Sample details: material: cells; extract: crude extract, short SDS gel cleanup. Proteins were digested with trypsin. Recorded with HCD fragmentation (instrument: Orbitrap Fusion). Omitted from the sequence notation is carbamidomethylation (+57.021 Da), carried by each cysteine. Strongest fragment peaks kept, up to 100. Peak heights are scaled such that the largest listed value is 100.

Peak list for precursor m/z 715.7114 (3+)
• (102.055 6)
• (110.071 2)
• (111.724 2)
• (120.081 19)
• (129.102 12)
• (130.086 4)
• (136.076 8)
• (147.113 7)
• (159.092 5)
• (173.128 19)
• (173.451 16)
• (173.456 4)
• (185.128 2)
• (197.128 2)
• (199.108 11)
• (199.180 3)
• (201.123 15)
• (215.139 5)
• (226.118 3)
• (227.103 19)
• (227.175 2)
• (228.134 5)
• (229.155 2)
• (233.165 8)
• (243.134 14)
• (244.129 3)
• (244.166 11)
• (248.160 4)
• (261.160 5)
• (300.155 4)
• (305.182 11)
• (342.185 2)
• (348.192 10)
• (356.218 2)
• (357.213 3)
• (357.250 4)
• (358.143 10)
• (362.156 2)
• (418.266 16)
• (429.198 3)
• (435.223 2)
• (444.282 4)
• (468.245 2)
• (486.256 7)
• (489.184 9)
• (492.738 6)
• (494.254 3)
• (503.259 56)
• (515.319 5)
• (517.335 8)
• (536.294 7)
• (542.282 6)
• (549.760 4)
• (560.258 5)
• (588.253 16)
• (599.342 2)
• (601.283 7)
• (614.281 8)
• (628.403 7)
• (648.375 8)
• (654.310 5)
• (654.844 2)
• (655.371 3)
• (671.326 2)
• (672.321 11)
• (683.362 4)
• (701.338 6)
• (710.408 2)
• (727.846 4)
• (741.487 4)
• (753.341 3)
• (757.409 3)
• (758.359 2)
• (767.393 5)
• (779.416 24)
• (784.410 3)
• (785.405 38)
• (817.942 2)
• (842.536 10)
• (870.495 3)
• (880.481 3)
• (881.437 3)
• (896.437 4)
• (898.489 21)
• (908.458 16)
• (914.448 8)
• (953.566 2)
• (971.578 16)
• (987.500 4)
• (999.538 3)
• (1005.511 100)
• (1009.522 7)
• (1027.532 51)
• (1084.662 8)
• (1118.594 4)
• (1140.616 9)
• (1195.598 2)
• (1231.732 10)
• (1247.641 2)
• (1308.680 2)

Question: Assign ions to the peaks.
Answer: y1 +K = 147.113; y2 +T = 248.160; y3 +G = 305.182; y4 +I = 418.266; y5 +V = 517.335; y6 +M = 648.375; y7 +M = 779.416; y8 +E = 908.458; y9 +P = 1005.511; y9++ = 503.259; y10 +I = 1118.594; y11 +E = 1247.641; b2 +DK = 244.129; b3 +L = 357.213; b4 +E = 486.256; b5 +D = 601.283; b6 +A = 672.321; b7 +L = 785.405; b8 +L = 898.489; b9 +E = 1027.532; b10 +I = 1140.616; y1-H2O = 129.102; y1-NH3 = 130.086; y4-NH3++ = 201.123; y9-H2O = 987.500; y9-H2O++ = 494.254; b2-H2O = 226.118; b2-NH3 = 227.103; b4-H2O = 468.245; b6-H2O = 654.310; b7-H2O = 767.393; b8-H2O = 880.481; b9-H2O = 1009.522; a7 = 757.409; a8 = 870.495; a9 = 999.538; internal AL = 185.128; internal LL-CO = 199.180; internal LE-CO = 215.139; internal LL = 227.175; internal LE = 243.134; internal DAL = 300.155; internal LLE = 356.218; internal PEM = 358.143; internal MMV = 362.156; internal LEDA = 429.198; internal PEMM = 489.184; internal PEMMV = 588.253; internal PEMMVI = 701.338; imm. E = 102.055

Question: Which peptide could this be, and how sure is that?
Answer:
1. DKLEDALLEIPEMMVIGTK | 0.99

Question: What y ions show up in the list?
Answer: y1, y2, y3, y4, y5, y6, y7, y8, y9, y10 and y11.

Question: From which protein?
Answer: cysteine desulfurase (iscS, A0AA86AR46, Sulfurospirillum multivorans), residues 271 to 289.

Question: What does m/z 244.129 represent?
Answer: The identity of the m/z 244.129 peak is b2: the first 2 residues (DK), charge 1+.